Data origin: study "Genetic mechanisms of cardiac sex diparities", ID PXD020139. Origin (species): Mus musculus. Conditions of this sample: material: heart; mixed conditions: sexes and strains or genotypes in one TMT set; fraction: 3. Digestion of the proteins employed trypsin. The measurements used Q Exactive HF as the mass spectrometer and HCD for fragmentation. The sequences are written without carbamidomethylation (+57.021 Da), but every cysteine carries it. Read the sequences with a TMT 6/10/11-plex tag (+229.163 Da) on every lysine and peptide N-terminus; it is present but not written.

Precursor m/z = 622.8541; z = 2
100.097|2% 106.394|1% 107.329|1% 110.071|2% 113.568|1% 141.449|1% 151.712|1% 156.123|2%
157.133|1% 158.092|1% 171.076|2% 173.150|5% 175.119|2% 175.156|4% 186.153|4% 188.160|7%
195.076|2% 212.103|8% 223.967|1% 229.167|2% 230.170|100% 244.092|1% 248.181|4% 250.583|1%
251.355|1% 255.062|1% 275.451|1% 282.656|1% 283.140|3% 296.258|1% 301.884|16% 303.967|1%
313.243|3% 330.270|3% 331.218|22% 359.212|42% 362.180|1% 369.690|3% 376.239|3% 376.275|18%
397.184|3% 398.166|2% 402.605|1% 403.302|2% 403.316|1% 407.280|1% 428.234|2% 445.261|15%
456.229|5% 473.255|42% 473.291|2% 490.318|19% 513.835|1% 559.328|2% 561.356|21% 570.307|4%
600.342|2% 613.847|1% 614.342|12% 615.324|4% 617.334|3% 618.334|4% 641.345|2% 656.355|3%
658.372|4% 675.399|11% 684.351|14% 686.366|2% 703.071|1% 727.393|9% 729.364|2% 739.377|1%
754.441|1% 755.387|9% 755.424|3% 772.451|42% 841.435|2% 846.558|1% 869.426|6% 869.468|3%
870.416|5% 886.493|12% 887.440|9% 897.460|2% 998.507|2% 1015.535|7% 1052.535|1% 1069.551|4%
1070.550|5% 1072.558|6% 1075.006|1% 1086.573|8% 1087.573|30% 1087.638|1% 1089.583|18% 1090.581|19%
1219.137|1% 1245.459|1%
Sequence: ENPNANK
Confidence in the match: confident, 99%
Competing matches: none in contention
Chemical formula: C47[13C]8H91N13[15N]2O17
Monoisotopic mass: 1243.6926 Da
Precursor mass error: +0.8 ppm
Matched intensity: 64%
Cleavages seen: 6 of 6
Species: Mus musculus
Precursor neutral mass: 1243.694 Da
Residues the ladder does not order: none
Peak assignments: y1 (376.28) | y2 (490.32) | y3 (561.36) | y4 (675.40) | y5 (772.45) | y6 (886.49) | b1 (359.21) | b2 (473.26) | b3 (570.31) | b4 (684.35) | b5 (755.39) | b6 (869.43) | y2-NH3 (473.29) | y4-NH3 (658.37) | y5-NH3 (755.42) | y6-NH3 (869.47) | b2-NH3 (456.23) | a1 (331.22) | a2 (445.26) | a4 (656.36) | a5 (727.39) | a6 (841.44) | p-H2O++ (613.85) | p-NH3++ (614.34) | int NP (212.10) | int PNA (283.14) | int NPNA (397.18) | intact tag (230.17)